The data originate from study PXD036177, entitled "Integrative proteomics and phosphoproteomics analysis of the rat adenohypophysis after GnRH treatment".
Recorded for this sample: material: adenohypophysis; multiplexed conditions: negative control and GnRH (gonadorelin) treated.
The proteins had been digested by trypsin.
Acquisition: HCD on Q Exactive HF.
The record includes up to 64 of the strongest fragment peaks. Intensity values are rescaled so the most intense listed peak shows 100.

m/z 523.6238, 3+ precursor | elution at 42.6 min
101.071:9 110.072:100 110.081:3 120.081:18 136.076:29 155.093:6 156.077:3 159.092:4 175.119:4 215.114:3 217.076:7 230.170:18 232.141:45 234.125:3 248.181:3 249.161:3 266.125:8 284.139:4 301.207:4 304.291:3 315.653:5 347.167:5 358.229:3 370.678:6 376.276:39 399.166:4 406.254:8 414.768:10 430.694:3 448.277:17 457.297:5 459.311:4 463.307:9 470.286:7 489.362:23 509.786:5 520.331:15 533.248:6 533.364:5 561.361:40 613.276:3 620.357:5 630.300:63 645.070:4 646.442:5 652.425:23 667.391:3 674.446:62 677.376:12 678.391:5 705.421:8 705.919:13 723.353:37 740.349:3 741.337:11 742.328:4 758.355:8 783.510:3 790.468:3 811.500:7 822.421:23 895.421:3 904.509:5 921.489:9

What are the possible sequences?
[TMT6plex]-AFLLHQPWN[Deamidated]GR, confident

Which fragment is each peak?
immonium H	110.072
y5+	630.300
b4+	674.446
y2+	232.141
b3+	561.361
immonium F	120.081
cleaved tag	230.170
b2+	448.277
y6-NH3+	741.337
immonium Q	101.071
y6+	758.355
b5++	406.254
HQ internal	266.125
b5+	811.500
b6++	470.286
y4+	533.248
y3+	347.167
a3+	533.364
y5++	315.653
b1+	301.207
PWN[Deamidated] internal	399.166
immonium W	159.092
y1+	175.119
PW internal	284.139
a5+	783.510
y5-NH3+	613.276
y7+	895.421
y2-NH3+	215.114

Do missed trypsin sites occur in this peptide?
No.

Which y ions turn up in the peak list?
y1, y2, y3, y4, y5, y6 and y7.

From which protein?
WD repeat domain 11 (Wdr11, A0A8I6ACB1), residues 857 to 867 (other genes whose proteins hold it: 1).

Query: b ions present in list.
b1, b2, b3, b4, b5 and b6.